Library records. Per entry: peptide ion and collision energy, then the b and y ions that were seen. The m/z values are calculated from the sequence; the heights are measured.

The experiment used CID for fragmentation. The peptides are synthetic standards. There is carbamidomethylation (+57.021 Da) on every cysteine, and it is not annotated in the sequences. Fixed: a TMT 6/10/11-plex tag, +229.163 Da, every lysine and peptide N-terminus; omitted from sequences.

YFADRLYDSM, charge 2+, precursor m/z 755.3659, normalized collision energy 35
(393.234 40) b1
(441.737 40) b5^2
(498.279 10) b6^2
(540.302 30) b2
(579.811 40) b7^2
(611.339 20) b3
(628.265 20) y5
(637.324 999) b8^2
(680.840 80) b9^2
(726.366 210) b4
(784.366 130) y6
(882.467 20) b5
(899.393 10) y7
(970.430 30) y8
(1117.498 70) y9

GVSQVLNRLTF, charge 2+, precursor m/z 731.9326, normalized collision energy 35
(267.134 51) y2
(287.192 169) b1
(386.260 237) b2
(473.292 119) b3
(536.319 68) y4
(542.327 999) b8^2
(598.869 423) b9^2
(601.351 423) b4
(649.393 847) b10^2
(650.362 220) y5
(700.419 779) b5
(763.446 220) y6
(813.503 508) b6
(862.515 186) y7
(927.546 254) b7
(990.573 119) y8
(1077.605 474) y9
(1176.674 102) y10
(1196.731 17) b9

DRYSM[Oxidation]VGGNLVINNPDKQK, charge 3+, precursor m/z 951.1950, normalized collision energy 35
(376.276 333) y1
(431.300 999) y3^2
(537.340 500) y5^2
(594.361 166) y6^2
(613.295 166) b9^2
(651.383 333) y7^2
(669.837 166) b10^2
(707.925 333) y8^2
(719.372 333) b11^2
(775.914 166) b12^2
(832.935 333) b13^2
(861.592 500) y3
(889.956 500) b14^2
(898.429 333) b5
(899.533 333) y12^2
(1073.672 666) y5
(1187.715 166) y6
(1238.655 166) b18^2
(1301.758 333) y7
(1414.842 166) y8

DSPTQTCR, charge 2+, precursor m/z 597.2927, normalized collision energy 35
(175.119 60) y1
(335.150 60) y2
(345.197 559) b1
(432.229 270) b2
(436.197 60) y3
(529.282 60) b3
(564.256 40) y4
(630.330 160) b4
(665.304 30) y5
(758.388 380) b5
(762.356 340) y6
(849.388 999) y7
(859.436 210) b6
(1019.467 170) b7

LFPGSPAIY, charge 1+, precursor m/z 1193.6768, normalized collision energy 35
(343.254 30) b1
(463.255 50) y4
(490.323 260) b2
(587.375 20) b3
(644.397 80) b4
(704.361 240) y7
(731.429 360) b5
(828.482 20) b6
(851.430 260) y8
(899.519 330) b7
(1012.603 999) b8